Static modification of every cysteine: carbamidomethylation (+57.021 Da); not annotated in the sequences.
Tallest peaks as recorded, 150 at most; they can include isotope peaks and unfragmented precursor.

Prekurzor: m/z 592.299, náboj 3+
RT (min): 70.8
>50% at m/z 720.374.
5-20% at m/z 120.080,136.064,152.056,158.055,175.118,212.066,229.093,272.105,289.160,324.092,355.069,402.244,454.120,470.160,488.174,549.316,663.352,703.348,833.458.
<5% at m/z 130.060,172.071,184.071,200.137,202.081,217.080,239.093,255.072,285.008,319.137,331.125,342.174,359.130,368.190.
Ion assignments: 120.080 is immonium F; 130.060 is a1; 158.055 is b1; 172.071 is int. GN; 175.118 is y1; 184.071 is int. NS-H2O; 202.081 is int. NS; 217.080 is int. SE; 229.093 is int. NN; 255.072 is b2-NH3; 289.160 is y2; 319.137 is int. GNF; 331.125 is int. NSE; 342.174 is int. LNN; 359.130 is b3; 402.244 is y3; 470.160 is b4-H2O; 488.174 is b4; 549.316 is y4; 663.352 is y5; 703.348 is y6-NH3; 720.374 is y6; 833.458 is y7
Top candidate: (carb)-NNSELLNNLGNFINR
Assignment confidence: good, 85%
Close rivals: none
Mods: carbamylation on the N-terminus | Elemental formula: C74H119N25O26 | Bond coverage: 10 of 14 | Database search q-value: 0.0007 | Source protein: Methionine--tRNA ligase, cytoplasmic (MARS1, P56192) | Protein's organism: Homo sapiens | Measured neutral mass: 1773.875 Da

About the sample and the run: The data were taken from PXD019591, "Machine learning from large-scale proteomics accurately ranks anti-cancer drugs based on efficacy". Sample origin: Homo sapiens. Experimental condition: material: cancer cell line. The protease here was trypsin. Analysis was carried out on Q Exactive Plus.